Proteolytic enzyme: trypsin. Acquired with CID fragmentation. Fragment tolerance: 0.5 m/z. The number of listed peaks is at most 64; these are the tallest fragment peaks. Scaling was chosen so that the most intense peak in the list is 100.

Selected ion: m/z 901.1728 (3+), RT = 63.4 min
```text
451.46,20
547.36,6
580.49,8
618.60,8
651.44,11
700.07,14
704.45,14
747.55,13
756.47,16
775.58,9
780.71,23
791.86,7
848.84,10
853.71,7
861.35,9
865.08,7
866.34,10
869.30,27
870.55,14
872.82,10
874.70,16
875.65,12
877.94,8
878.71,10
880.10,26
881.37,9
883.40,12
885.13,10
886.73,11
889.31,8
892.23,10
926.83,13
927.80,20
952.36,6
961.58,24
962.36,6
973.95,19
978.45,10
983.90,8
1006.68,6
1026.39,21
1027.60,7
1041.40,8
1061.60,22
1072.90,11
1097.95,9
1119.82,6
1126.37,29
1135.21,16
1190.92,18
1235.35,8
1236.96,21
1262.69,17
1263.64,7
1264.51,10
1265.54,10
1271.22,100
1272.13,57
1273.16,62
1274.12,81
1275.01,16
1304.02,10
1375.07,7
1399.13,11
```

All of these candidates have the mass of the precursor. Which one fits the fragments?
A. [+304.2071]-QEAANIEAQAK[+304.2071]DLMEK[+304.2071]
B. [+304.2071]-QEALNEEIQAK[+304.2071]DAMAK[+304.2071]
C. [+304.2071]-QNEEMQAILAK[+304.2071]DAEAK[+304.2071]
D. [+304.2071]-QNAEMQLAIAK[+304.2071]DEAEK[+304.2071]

Final answer: D, [+304.2071]-QNAEMQLAIAK[+304.2071]DEAEK[+304.2071].

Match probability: 99%
Peak annotations: b15^2+ or y15-H2O^2+ (1126.37) | b12^2+ (961.58) | y4 (780.71) | b14^2+ (1061.60) | b13^2+ (1026.39) | y1 (451.46) | b8 (1190.92) | y15^2+ (1135.21) | y8^2+ (756.47) | y7^2+ (700.07) | b4 (747.55) | y3 (651.44) | y7 (1399.13) | y12^2+ (978.45) | b5 or y5-NH3 (878.71) | y10^2+ (848.84) | b9 (1304.02) | y2 (580.49) | b3 (618.60) | b10 (1375.07) | b7 (1119.82) | b6 (1006.68) | b2 (547.36)